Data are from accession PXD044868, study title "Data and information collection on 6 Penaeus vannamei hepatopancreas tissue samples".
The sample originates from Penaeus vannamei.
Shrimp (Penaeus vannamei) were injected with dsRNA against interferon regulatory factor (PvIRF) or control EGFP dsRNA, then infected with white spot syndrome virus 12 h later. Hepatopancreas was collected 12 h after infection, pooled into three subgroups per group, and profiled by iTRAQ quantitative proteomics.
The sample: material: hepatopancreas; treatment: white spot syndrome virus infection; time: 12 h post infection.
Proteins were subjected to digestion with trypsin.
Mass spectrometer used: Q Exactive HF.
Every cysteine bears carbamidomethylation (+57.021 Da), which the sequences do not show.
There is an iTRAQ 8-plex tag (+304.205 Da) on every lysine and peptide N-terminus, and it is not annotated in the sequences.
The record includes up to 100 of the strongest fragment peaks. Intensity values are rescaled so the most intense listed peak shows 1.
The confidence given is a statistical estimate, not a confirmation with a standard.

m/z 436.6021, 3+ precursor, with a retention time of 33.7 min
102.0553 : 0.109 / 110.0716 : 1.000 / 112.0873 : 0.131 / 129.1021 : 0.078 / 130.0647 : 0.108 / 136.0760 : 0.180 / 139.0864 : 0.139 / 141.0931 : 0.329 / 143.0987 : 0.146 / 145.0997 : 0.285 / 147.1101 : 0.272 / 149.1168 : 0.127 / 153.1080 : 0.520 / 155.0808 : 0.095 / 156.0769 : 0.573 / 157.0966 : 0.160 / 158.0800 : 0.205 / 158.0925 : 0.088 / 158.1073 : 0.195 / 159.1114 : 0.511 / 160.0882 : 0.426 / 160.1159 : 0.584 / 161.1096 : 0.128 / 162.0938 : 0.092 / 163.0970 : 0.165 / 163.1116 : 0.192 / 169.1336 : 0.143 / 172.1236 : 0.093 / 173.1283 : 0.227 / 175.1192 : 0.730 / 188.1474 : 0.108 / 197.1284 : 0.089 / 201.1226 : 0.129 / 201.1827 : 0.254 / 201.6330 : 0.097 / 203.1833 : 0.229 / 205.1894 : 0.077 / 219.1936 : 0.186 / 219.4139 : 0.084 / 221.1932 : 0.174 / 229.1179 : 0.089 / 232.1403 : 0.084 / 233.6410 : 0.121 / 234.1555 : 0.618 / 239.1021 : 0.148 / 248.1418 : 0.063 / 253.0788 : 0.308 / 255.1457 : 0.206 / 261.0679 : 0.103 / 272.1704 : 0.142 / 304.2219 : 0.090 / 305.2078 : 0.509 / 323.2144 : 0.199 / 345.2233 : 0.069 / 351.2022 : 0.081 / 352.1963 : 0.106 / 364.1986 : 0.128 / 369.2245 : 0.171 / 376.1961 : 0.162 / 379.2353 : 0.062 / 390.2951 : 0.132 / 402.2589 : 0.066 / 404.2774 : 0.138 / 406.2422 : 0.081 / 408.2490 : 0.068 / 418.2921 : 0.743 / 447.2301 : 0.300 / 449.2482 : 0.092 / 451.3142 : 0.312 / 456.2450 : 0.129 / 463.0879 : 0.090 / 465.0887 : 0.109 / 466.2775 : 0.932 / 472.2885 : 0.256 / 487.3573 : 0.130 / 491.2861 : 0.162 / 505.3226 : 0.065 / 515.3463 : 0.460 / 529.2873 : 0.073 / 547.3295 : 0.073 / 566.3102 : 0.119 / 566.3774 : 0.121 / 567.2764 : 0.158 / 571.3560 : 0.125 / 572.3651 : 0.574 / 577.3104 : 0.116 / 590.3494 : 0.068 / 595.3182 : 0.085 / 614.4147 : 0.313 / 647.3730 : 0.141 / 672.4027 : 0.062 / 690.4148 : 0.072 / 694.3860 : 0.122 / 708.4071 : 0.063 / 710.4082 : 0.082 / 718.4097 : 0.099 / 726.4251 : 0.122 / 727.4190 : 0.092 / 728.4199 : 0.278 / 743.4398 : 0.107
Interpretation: PIVVEPPPR
ID confidence: confident, 99%
Formula: C54[13C]7H102N15[15N]O15; Intensity explained: 20%; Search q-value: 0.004; Protein: Basement membrane-specific heparan sulfate proteoglycan core protein (C7M84_024880, A0A3R7MHL2)
Peak labels:
  175.12 y1 +R
  272.17 y2 +P
  369.22 y3 +P
  466.28 y4 +P
  233.64 y4^2
  595.32 y5 +E
  694.39 y6 +V
  402.26 b1 +P
  515.35 b2 +I
  614.41 b3 +V
  158.09 y1-NH3
  255.15 y2-NH3
  352.20 y3-NH3
  449.25 y4-NH3
  577.31 y5-H2O
  487.36 a2
  102.06 immonium E
  112.09 immonium R-NH3